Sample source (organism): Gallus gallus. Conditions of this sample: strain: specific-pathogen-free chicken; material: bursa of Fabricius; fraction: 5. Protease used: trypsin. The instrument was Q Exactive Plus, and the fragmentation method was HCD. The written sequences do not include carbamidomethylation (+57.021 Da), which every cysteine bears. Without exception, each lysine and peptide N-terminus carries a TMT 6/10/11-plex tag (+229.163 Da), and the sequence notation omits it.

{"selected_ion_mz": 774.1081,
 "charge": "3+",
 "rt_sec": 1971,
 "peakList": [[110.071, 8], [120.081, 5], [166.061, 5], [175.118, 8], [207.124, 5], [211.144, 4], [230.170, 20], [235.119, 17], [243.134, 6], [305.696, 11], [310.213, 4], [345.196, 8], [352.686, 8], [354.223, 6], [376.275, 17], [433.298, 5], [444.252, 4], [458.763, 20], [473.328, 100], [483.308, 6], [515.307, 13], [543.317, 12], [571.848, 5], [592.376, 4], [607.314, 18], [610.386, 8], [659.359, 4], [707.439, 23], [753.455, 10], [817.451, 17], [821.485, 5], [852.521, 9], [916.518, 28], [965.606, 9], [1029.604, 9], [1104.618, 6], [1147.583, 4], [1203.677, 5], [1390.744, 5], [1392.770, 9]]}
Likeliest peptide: M[+15.9949]MVPIVLLEEVNPHPK - 75%; MM[+15.9949]VPIVLLEEVNPHPK - 20%
Localization is not certain.
Source protein: WIZ zinc finger (WIZ, A0A8V0XKD4)
Residues: 904-919
Organism: Gallus gallus
Observed mass: 2319.302 Da
Ion assignments for the first candidate: 110.071 (imm H) | 207.124 (PH-CO internal) | 211.144 (PI internal) | 230.170 (whole tag) | 235.119 (PH internal) | 243.134 (LE internal) | 305.696 (y3++) | 310.213 (VPI internal) | 354.223 (y4++) | 376.275 (y1) | 473.328 (y2) | 543.317 (b3-CH4SO) | 592.376 (y3-H2O) | 607.314 (b3) | 610.386 (y3) | 707.439 (y4) | 753.455 (b5-CH4SO) | 817.451 (b5) | 821.485 (y5) | 852.521 (b6-CH4SO) | 916.518 (b6) | 965.606 (b7-CH4SO) | 1029.604 (b7)